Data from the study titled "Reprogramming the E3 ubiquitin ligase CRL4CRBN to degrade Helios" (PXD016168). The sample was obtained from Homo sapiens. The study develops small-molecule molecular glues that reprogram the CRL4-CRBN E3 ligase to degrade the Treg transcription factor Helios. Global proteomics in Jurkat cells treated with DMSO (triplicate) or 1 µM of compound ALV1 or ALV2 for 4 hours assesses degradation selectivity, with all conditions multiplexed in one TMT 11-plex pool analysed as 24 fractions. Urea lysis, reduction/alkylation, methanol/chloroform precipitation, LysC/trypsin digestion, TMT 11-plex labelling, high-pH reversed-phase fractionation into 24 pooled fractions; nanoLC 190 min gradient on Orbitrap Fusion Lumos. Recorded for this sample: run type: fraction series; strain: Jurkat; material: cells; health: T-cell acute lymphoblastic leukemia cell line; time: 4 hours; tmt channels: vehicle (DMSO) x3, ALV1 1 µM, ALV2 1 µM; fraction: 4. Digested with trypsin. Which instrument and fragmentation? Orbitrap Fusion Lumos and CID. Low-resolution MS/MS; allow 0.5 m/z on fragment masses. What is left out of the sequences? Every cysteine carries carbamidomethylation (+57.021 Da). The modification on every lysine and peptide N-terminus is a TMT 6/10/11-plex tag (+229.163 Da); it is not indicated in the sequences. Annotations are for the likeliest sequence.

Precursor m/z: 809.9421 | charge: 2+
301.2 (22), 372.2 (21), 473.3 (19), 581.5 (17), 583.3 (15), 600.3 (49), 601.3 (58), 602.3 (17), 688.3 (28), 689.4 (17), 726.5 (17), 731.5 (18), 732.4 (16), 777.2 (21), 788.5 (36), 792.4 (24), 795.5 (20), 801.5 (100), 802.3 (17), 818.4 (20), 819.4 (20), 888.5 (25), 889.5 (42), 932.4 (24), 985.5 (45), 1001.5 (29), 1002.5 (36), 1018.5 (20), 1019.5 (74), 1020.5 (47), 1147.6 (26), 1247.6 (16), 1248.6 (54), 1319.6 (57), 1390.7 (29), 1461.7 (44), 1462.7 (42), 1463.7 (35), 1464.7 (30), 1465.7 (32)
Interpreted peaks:
y6	600.3
y7	731.5
y8	818.4
y10	1018.5
y12	1247.6
b1	301.2
b2	372.2
b3	473.3
b4	601.3
b5	688.3
b7	888.5
b8	1019.5
b8-NH3	1002.5
y6-NH3 or b4-H2O	583.3
b8-H2O or y10-NH3	1001.5
b4 isotope	602.3
b8 isotope	1020.5
Best hit: AATQSLSMPASLGR (secure, 99%)
Bonds covered: 8 of 13 | Source protein: Matrin-3 (MATR3, P43243) | Residues: 31-44 | Protein's organism: Homo sapiens | Measured neutral mass: 1617.870 Da | Residues the ladder does not order: P9-R14